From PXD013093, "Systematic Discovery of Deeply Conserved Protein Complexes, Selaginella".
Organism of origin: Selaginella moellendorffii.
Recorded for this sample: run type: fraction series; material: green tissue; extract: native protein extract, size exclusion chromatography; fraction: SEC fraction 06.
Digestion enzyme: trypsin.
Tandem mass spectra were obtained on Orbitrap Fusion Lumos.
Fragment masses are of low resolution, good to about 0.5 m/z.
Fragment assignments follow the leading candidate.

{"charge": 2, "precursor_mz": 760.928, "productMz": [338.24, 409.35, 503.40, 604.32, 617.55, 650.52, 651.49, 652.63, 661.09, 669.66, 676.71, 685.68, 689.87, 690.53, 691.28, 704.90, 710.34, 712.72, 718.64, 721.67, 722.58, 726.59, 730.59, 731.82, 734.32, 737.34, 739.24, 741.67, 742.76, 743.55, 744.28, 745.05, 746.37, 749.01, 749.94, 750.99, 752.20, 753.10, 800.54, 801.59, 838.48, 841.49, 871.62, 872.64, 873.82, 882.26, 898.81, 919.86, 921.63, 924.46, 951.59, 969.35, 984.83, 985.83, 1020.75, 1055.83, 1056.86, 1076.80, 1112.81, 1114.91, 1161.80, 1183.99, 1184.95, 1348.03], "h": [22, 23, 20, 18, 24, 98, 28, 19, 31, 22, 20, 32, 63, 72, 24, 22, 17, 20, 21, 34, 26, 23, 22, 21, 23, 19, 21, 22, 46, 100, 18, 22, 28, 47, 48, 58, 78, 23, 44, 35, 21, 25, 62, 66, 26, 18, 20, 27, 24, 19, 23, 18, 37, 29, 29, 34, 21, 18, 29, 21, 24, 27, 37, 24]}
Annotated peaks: y2 at 338.24, y3 at 409.35, b7 at 650.52, b7 isotope at 651.49, y5 at 685.68, b8 at 721.67, p-H2O++ at 752.20, y6 at 800.54, y7 at 871.62, y8 at 984.83, y8 isotope at 985.83, y9 at 1055.83, y9 isotope at 1056.86, b11 at 1112.81, b12 at 1183.99
Assignment: AAPLLALADYIAYR (prob. 99%)
Modifications: none
Calculated mass: 1519.8399 Da
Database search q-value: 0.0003